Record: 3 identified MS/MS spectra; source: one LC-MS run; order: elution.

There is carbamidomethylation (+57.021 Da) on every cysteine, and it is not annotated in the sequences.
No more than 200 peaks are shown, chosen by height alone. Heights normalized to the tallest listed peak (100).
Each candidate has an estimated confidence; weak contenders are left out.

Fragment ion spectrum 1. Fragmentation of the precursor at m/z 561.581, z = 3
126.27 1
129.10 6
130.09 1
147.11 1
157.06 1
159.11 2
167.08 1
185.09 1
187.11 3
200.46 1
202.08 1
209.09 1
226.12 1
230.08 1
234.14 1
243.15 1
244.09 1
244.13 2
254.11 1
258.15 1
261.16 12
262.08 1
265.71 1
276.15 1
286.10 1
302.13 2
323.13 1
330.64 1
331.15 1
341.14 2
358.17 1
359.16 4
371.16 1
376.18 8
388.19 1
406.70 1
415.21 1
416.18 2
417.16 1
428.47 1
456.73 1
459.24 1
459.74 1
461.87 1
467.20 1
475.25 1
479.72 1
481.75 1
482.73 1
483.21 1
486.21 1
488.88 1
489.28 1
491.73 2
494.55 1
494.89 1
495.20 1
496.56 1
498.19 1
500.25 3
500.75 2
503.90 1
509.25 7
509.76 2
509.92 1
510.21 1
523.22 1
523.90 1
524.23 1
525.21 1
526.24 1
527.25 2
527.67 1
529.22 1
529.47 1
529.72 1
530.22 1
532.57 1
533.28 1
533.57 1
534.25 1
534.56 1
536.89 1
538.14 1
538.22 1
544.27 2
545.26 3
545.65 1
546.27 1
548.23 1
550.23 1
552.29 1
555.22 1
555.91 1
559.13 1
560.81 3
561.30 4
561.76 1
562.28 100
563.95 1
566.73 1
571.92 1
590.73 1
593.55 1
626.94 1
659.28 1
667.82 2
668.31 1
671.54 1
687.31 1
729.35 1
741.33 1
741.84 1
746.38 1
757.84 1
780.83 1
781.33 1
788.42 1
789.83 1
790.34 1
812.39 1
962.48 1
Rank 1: NSM(+15.99)NEESSGNVNKEK - probable
Monoisotopic mass: 1681.7213 Da
Taxon: Saccharomyces cerevisiae
What each peak is:
ion	m/z
y1-H2O	129.10
y1-NH3	130.09
y1	147.11
b2	202.08
y2-H2O	258.15
y2	276.15
y9++	481.75
y13+++	494.55
y13+++ 13C	494.89
y10++	546.27
parent-NH3+++	555.91
y12++	667.82
y12++ 13C	668.31
y13++	741.33
y13++ 13C	741.84
y7	788.42
y9	962.48

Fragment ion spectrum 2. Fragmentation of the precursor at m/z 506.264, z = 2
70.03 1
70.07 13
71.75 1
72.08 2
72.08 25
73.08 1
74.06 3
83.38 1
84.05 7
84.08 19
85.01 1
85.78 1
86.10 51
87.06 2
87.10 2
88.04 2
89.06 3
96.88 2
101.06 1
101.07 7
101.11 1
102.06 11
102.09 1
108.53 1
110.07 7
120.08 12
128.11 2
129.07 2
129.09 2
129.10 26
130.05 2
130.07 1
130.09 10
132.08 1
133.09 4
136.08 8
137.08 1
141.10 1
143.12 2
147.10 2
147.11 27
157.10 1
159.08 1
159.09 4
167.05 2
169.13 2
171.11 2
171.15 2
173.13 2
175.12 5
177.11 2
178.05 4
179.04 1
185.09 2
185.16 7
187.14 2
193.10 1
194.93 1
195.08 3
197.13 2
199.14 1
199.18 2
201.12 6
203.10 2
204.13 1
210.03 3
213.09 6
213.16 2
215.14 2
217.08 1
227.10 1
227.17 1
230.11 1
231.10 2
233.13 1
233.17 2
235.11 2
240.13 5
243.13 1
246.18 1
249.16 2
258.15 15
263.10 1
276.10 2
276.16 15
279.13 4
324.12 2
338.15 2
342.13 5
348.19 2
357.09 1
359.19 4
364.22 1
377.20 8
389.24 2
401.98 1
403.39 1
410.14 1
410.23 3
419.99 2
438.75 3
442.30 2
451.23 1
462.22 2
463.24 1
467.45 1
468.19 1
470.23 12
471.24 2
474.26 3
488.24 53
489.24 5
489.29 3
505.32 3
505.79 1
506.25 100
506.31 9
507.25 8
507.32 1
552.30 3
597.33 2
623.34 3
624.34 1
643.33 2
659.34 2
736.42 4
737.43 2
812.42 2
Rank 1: AGM(+15.99)LAYLEK - secure
Monoisotopic mass: 1010.5107 Da
Taxon: Saccharomyces cerevisiae
What each peak is:
ion	m/z
imm E-H2O	84.05
imm K-NH3	84.08
imm L/I	86.10
imm L/I 13C	87.10
a2	101.07
imm K	101.11
imm E	102.06
b2	129.07
y1-H2O	129.10
y1-NH3	130.09
imm Y	136.08
imm Y 13C	137.08
y1	147.11
y2-H2O	258.15
b3	276.10
y2	276.16
internal LAY	348.19
y3	389.24
parent-CH4SO++	474.26
y4	552.30
y5	623.34
y6	736.42
y6 13C	737.43

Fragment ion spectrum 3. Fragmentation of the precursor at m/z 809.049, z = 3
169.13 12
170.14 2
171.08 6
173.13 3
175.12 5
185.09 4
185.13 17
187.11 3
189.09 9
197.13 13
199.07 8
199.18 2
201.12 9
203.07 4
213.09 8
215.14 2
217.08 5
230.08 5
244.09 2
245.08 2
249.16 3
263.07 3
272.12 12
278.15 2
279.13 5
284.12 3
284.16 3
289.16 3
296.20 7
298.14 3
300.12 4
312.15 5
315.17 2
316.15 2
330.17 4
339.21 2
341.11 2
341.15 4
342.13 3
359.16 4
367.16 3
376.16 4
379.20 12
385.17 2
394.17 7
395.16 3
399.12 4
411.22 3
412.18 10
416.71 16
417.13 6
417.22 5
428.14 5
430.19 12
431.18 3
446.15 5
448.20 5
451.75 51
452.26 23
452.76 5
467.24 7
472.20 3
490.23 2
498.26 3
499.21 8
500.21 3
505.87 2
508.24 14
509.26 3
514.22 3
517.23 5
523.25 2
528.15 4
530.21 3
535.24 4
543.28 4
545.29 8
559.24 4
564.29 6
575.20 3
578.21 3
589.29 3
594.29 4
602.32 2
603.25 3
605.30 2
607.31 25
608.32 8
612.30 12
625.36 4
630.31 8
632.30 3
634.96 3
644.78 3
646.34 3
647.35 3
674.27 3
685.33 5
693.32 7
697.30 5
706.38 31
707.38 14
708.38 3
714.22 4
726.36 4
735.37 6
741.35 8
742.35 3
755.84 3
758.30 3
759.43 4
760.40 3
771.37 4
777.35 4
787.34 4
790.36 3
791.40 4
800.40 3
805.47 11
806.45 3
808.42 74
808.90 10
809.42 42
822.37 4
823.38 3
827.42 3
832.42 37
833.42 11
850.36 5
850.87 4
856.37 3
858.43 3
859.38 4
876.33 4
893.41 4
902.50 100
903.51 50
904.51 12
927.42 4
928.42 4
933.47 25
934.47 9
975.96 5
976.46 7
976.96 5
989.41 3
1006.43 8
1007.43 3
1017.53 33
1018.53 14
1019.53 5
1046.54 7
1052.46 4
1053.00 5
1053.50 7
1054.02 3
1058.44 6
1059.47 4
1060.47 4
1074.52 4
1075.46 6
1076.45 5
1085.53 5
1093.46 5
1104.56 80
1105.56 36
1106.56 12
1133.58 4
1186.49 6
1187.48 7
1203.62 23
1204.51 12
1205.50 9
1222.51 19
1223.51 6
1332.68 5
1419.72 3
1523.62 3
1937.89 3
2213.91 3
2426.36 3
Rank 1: STTSASLENDSEVSDPVVVETMK - secure
Monoisotopic mass: 2424.1214 Da
Taxon: Saccharomyces cerevisiae
What each peak is:
ion	m/z
internal PV-CO	169.13
internal PV-CO 13C	170.14
b2-H2O	171.08
internal SL-CO	173.13
internal DP-CO	185.09
internal VS	187.11
b2	189.09
internal PV	197.13
internal SE-H2O	199.07
internal SL	201.12
internal DS	203.07
internal DP	213.09
internal SE	217.08
internal ND	230.08
internal EN	244.09
b3-H2O	272.12
y2	278.15
internal PVV	296.20
internal SDP	300.12
internal DPV	312.15
internal SLE	330.17
b4-H2O	359.16
y3	379.20
internal DPVV	411.22
b5-H2O	430.19
internal ENDS	446.15
b5	448.20
y8++	451.75
y8++ 13C	452.26
y8++ 13C2	452.76
y4-H2O	490.23
y4	508.24
y9++	509.26
b6-H2O	517.23
b6	535.24
y11++	602.32
y5	607.31
y5 13C	608.32
internal PVVVET	625.36
b7-H2O	630.31
y6	706.38
y6 13C	707.38
b8	777.35
y8	902.50
y8 13C	903.51
y8 13C2	904.51
b10-NH3	989.41
b10	1006.43
b10 13C	1007.43
y9	1017.53
y9 13C	1018.53
y9 13C2	1019.53
b11-H2O	1075.46
b11-NH3	1076.45
b11	1093.46
y10	1104.56
y10 13C	1105.56
y10 13C2	1106.56
y11	1203.62
b12-H2O	1204.51
b12	1222.51
b12 13C	1223.51
y12	1332.68
y13	1419.72
b15	1523.62

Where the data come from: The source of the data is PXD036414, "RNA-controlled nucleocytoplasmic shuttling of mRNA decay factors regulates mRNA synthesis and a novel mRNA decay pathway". Biological source: Saccharomyces cerevisiae. FLAG-tagged Xrn1 interactome affinity purified from yeast, separated by SDS-PAGE, in-gel trypsin digestion, LC-MS/MS on Q Exactive. The sample: treatment: anti-FLAG pull-down (bait Xrn1-FLAG); extract: SDS-PAGE in-gel tryptic digest. Proteolysis was carried out with trypsin. Spectra were acquired by HCD fragmentation; the instrument was Q Exactive.